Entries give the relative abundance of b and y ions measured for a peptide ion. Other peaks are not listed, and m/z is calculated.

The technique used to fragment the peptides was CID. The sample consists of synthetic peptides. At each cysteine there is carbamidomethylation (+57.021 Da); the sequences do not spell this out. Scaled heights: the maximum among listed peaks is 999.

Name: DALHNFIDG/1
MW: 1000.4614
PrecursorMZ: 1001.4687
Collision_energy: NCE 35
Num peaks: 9
437.214 110 b4
551.257 170 b5
565.262 20 y5
698.326 599 b6
702.321 240 y6
811.410 999 b7
815.405 100 y7
886.442 110 y8
926.437 809 b8

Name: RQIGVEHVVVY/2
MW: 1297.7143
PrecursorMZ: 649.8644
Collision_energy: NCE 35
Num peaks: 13
281.150 20 y2
410.725 230 b7 2+
460.259 529 b8 2+
509.793 999 b9 2+
554.341 30 b5
559.327 919 b10 2+
616.345 10 y5
683.383 40 b6
745.388 10 y6
820.442 40 b7
919.511 80 b8
1018.579 30 b9
1117.648 20 b10

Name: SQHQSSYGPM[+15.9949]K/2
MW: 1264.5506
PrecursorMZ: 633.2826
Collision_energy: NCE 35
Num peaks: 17
216.098 20 b2
353.157 80 b3
391.201 40 y3
448.222 100 y4
481.215 110 b4
525.737 999 y9 2+
568.247 70 b5
589.767 10 y10 2+
611.286 70 y5
655.279 20 b6
698.318 70 y6
785.350 220 y7
818.343 50 b7
875.364 50 b8
913.408 160 y8
1050.467 120 y9
1119.452 30 b10

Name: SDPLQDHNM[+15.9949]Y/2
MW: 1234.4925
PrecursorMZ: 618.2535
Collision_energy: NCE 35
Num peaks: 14
413.203 20 b4
443.159 10 y3
454.199 20 b8 2+
517.224 999 y8 2+
527.717 240 b9 2+
541.262 20 b5
580.218 30 y4
695.245 80 y5
793.348 10 b7
823.304 70 y6
907.390 10 b8
936.388 20 y7
1033.441 40 y8
1054.426 20 b9

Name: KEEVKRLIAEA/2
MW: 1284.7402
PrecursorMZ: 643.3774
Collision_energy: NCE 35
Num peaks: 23
219.098 10 y2
258.145 40 b2
290.135 30 y3
387.187 30 b3
442.272 20 b7 2+
450.287 30 y8 2+
486.256 30 b4
498.814 350 b8 2+
514.809 50 y9 2+
516.303 20 y5
534.332 460 b9 2+
579.330 400 y10 2+
598.854 999 b10 2+
614.351 60 b5
672.404 120 y6
770.452 50 b6
800.499 160 y7
883.536 40 b7
899.567 150 y8
996.620 100 b8
1028.610 230 y9
1067.657 70 b9
1157.652 140 y10

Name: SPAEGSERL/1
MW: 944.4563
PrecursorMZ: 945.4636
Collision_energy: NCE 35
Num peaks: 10
288.203 90 y2
385.172 40 b4
417.246 40 y3
442.193 10 b5
561.299 999 y5
658.268 60 b7
690.342 100 y6
761.379 220 y7
814.369 460 b8
858.432 40 y8